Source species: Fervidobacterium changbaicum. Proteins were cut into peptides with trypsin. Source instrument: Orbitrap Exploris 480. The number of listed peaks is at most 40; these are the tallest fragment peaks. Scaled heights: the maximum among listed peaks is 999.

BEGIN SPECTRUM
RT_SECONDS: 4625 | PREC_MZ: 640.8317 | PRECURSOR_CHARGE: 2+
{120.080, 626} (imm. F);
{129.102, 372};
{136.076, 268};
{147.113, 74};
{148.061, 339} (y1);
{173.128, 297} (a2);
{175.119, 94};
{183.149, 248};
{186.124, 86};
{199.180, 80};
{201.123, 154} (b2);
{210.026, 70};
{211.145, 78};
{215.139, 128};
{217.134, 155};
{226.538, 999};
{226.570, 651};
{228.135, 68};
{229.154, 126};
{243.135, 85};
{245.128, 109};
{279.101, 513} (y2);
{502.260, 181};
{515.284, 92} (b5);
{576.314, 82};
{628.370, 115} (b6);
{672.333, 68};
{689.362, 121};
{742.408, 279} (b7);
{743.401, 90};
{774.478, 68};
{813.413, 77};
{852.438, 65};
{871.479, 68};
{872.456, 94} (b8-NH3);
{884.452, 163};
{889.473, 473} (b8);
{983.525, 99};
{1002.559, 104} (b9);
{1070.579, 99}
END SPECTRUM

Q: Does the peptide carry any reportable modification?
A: Negative.

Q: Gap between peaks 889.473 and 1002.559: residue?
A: A difference of 113.086 is observed; it matches leucine or isoleucine (L/I), residue mass 113.084.

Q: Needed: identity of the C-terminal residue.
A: That is glutamate (E).

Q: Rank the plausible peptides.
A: SLGKEINFIME (firm, 99%)

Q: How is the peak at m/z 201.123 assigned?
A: Ion b2 is the peak at m/z 201.123: the first 2 residues (SL), charge 1+.

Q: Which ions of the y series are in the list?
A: y1 and y2.